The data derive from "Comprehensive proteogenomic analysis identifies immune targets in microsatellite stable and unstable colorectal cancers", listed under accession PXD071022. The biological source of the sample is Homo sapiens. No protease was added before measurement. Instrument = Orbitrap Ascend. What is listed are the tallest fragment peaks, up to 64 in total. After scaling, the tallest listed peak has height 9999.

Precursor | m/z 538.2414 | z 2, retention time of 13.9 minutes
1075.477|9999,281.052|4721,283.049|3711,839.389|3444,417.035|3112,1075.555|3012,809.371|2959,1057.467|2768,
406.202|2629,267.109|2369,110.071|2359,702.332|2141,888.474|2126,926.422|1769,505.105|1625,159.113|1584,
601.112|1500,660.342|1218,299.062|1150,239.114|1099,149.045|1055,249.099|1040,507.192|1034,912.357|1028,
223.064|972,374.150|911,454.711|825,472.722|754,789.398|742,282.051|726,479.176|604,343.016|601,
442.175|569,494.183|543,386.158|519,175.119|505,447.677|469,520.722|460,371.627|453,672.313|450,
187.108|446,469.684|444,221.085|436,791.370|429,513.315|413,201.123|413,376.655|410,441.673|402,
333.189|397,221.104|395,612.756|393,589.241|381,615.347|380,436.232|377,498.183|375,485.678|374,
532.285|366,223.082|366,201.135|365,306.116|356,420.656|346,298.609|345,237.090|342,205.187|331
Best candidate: HEHGQLHSM (near certain)
PTMs: none
Monoisotopic mass: 1074.4665 Da
Precursor mass error: +1.6 ppm
Intensity explained: 39%
Bond coverage: 6 of 8
Protein's organism: Homo sapiens
Neutral mass: 1074.468 Da
Labelled peaks:
- immonium H, 110.071
- y2, 237.090
- a2, 239.114
- b2-18, 249.099
- b2, 267.109
- y3, 374.150
- b3-18, 386.158
- internal HGQL, 436.232
- b8-18^2+, 454.711
- b5, 589.241
- y6, 672.313
- b6, 702.332
- y7, 809.371
- b7, 839.389
- b8, 926.422
- parent, 1075.477